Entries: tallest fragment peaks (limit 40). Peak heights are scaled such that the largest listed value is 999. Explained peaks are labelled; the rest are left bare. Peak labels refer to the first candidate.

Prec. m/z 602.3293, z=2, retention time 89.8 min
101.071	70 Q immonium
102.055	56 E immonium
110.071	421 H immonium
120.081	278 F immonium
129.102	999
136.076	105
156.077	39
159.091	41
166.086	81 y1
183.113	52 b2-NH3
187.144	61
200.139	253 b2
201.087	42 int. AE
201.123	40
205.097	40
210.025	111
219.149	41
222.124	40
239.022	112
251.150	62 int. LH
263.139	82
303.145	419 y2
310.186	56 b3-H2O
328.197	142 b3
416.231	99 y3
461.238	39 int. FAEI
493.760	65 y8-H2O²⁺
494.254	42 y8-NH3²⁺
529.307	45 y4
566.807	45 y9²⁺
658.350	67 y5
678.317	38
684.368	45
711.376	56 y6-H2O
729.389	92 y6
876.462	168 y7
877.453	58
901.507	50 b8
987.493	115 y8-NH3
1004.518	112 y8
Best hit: AKQFAEILHF - 0.99
Calculated monoisotopic mass: 1202.6448 Da | Precursor mass error: -0.6 ppm | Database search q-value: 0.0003 | From protein: CYFIP-related Rac1 interactor B (CYRIB, Q9NUQ9) | Residues: 129-138 | Measured neutral mass: 1202.644 Da

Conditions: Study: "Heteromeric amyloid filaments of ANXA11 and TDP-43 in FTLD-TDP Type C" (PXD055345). This sample is of Homo sapiens origin. Digest: chymotrypsin. Fragmentation: HCD; instrument: Q Exactive Plus.